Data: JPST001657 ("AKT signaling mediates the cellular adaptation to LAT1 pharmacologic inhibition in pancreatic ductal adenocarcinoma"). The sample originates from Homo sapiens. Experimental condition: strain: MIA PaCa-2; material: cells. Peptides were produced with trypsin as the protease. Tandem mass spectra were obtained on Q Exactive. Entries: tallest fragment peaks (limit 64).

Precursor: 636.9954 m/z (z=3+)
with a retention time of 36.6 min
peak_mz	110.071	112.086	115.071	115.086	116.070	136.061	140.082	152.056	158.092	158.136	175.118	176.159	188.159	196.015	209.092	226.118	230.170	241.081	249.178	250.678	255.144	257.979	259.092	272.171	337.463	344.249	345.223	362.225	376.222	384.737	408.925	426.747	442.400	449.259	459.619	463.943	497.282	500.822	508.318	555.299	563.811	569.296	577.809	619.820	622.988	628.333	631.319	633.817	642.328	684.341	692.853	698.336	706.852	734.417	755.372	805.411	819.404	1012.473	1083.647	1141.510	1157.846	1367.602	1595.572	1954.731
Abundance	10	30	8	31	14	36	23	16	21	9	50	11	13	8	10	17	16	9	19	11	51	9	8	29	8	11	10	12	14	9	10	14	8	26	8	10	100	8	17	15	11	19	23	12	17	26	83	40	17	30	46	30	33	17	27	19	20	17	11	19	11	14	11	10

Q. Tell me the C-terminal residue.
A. R = arginine.

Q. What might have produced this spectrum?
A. [TMT6plex]-RRPEEQEEEPQPR
Conf.: almost certain

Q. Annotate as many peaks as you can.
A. 175.118 (y1); 272.171 (y2); 497.282 (y4); 755.372 (y6); 1012.473 (y8); 1141.510 (y9); 1367.602 (y11); 384.737 (b4(2+)); 449.259 (b5(2+)); 577.809 (b7(2+)); 642.328 (b8(2+)); 706.852 (b9(2+)); 819.404 (b11(2+)); 158.092 (y1-17); 255.144 (y2-17); 376.222 (b4-17(2+)); 569.296 (b7-17(2+)); 633.817 (b8-17(2+)); 698.336 (b9-17(2+)); 631.319 (precursor-17(3+)); 226.118 (int PQ); 241.081 (int EE-18); 259.092 (int EE); 112.086 (immonium R-17); 230.170 (tag ion)

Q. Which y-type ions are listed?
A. y1, y2, y4, y6, y8, y9 and y11.